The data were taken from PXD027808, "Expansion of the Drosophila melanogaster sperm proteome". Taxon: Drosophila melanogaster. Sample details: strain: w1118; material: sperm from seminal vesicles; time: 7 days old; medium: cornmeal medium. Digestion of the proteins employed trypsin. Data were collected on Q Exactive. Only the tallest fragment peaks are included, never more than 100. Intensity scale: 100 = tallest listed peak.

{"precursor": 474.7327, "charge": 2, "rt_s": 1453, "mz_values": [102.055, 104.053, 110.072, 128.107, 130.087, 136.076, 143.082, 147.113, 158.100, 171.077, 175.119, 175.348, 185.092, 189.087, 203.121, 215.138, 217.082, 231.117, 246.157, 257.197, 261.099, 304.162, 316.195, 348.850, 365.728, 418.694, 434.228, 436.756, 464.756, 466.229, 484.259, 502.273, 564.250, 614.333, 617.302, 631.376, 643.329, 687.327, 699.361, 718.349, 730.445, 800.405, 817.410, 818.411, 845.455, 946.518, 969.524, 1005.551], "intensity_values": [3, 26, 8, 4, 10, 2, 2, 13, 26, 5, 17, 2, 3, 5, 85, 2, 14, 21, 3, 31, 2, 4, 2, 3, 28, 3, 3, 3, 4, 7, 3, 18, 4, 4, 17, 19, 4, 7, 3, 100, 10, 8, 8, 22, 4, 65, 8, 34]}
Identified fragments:
718.349 y6
203.121 a2
104.053 imm(M)
231.117 b2
502.273 y4
175.119 y1
617.302 y5
217.082 internal TD
817.410 y7
189.087 internal TD-28
246.157 y2
Possible sequences:
#1 MVTDQQAR | 99%
PTMs: none
Elemental formula: C37H65N13O14S
Mass error: +1.5 ppm
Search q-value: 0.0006
Protein match: Dynein axonemal heavy chain 7 (Dhc36C, A0A6H2EJG3)
Observed mass: 947.451 Da
Order not fixed by the main ion series: none